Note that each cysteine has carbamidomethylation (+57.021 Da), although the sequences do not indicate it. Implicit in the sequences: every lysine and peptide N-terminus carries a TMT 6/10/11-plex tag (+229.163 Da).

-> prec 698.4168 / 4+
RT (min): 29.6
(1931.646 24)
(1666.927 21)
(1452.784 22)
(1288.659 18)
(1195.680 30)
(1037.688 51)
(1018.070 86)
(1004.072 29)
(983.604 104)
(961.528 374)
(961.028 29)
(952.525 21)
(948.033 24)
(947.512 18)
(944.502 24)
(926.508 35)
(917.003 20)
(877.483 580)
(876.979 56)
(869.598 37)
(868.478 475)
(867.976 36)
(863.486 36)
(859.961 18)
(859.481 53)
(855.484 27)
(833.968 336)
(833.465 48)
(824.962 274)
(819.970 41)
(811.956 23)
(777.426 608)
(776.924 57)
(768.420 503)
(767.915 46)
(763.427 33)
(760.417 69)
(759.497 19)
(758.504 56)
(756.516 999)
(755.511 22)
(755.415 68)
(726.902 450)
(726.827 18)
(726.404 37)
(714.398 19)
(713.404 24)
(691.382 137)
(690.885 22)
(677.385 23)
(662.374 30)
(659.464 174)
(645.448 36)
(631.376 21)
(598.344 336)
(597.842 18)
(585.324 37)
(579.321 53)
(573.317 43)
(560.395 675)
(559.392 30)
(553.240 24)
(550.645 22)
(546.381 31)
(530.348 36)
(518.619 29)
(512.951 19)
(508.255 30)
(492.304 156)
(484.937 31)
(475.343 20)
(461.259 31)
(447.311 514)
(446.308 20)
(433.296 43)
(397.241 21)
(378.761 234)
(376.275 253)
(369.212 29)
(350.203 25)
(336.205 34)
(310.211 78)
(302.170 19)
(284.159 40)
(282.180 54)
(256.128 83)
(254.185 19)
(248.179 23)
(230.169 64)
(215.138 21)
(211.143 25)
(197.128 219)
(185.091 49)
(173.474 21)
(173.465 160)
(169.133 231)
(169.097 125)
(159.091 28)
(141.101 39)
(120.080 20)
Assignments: 376.275 [y1 +K], 447.311 [y2 +A], 560.395 [y3 +L], 659.464 [y4 +V], 756.516 [y5 +P], 378.761 [y5²⁺], 869.598 [y6 +L], 1037.688 [y8 +PA], 983.604 [b5], 492.304 [b5²⁺], 1195.680 [b7 +PD], 598.344 [b7²⁺], 691.382 [b8²⁺ +W], 1452.784 [b9 +A], 726.902 [b9²⁺], 777.426 [b10²⁺ +T], 1666.927 [b11 +I], 833.968 [b11²⁺], 877.483 [b12²⁺ +S], 961.528 [b14²⁺ +PA], 1018.070 [b15²⁺ +L], 768.420 [b10-H2O²⁺], 824.962 [b11-H2O²⁺], 868.478 [b12-H2O²⁺], 917.003 [b13-H2O²⁺], 952.525 [b14-H2O²⁺], 141.101 [PA-CO internal], 169.097 [PA internal], 169.133 [PV-CO internal], 185.091 [SP internal], 197.128 [PV internal], 211.143 [LP internal], 215.138 [TI internal], 256.128 [SPA internal], 282.180 [PAL internal], 284.159 [TIS-H2O internal], 302.170 [TIS internal], 310.211 [LPV internal], 369.212 [ISPA internal], 159.091 [imm. W], 230.169 [tag ion]
Sequence: GKNPQPDWATISPALPVLAK - confident, 99%
Calculated monoisotopic mass: 2789.6412 Da; Error: -1.1 ppm; Matched intensity: 81%; Bonds covered: 13 of 19; Source protein: Importin subunit alpha (CTHT_0052900, G0SDT2); Residues: 239-258; Protein's organism: Chaetomium thermophilum; Neutral mass: 2789.638 Da; Order taken from the database: G1-Q5, P6-D7, P13-A14

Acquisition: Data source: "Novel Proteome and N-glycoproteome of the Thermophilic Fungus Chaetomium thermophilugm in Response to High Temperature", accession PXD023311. The sample was taken from Thermochaetoides thermophila. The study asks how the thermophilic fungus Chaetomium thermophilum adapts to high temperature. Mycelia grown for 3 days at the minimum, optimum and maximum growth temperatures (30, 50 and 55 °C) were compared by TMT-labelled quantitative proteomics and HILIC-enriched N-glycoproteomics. Conditions of this sample: strain: CGMCC 3.17990; material: mycelium; medium: CCM medium; time: 3 days growth; temperature: 30, 50 and 55 °C mixed in one TMT set; fraction: 7. Proteolysis: trypsin. Which instrument and fragmentation? Q Exactive Plus and HCD.